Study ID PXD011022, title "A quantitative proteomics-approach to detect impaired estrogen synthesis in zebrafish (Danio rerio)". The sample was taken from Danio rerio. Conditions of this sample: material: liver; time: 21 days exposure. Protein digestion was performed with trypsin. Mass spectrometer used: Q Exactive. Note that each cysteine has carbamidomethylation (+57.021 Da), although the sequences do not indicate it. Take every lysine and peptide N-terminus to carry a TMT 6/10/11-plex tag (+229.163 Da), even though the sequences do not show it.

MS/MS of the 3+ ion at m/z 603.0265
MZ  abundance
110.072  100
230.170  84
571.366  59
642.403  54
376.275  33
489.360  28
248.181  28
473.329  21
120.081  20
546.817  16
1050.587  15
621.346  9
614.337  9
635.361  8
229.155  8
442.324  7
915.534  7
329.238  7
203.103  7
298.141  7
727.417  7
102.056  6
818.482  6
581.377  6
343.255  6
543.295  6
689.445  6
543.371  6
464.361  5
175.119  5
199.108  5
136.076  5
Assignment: VLEAHLPEAELK
Estimated confidence: 99%
Formula: C77[13C]8H141N17[15N]2O23
Intensity explained: 69%
Observed mass: 1806.058 Da
Peak assignments: 110.072 = H immonium, 230.170 = tag ion, 571.366 = b3, 642.403 = b4, 376.275 = y1, 489.360 = y2, 442.324 = b2, 915.534 = y6, 329.238 = b1, 298.141 = int(PEA), 102.056 = E immonium, 818.482 = y5, 689.445 = y4, 543.371 = a3